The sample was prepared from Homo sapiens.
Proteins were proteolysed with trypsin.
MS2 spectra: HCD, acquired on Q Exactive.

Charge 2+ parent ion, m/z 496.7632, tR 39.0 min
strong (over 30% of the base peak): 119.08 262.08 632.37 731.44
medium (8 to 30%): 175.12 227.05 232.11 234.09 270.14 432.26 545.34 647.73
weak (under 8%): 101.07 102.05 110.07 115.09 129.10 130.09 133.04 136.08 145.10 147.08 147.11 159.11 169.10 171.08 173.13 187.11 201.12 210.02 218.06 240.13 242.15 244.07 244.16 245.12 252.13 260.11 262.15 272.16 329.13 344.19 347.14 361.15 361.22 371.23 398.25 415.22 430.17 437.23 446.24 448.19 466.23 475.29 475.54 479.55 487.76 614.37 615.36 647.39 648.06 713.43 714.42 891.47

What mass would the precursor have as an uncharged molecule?
The calculation (m/z − 1.00728) × 2 returns 991.512 Da.

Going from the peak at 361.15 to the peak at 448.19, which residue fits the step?
A difference of 87.04 is observed; it matches serine (S), residue mass 87.03.

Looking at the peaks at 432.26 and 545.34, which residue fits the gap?
Delta = 113.08; match: leucine or isoleucine (L/I) (residue mass 113.08).

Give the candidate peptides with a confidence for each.
TC(+57.02)VSLAVSR
Confidence in the match: 99%

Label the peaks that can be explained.
133.04	imm. C(cam)
159.11	internal-VS-28
169.10	internal-VS-18
173.13	internal-SL-28
175.12	y_1
187.11	internal-VS
201.12	internal-SL
232.11	internal-C(+57.02)V-28
234.09	a_2
244.07	b_2-18
245.12	y_2-17
260.11	internal-C(+57.02)V
262.08	b_2
262.15	y_2
272.16	internal-SLA
329.13	internal-C(+57.02)VS-18
344.19	y_3-17
347.14	internal-C(+57.02)VS
361.15	b_3
361.22	y_3
371.23	internal-VSLA
430.17	b_4-18
432.26	y_4
437.23	y_8-18^2+
446.24	y_8^2+
448.19	b_4
487.76	parent-18^2+
545.34	y_5
632.37	y_6
713.43	y_7-18
731.44	y_7
891.47	y_8

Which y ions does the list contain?
y1, y2, y3, y4, y5, y6, y7 and y8.

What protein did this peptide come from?
AP-2 complex subunit alpha-1 (AP2A1, O95782), residues 224 to 232.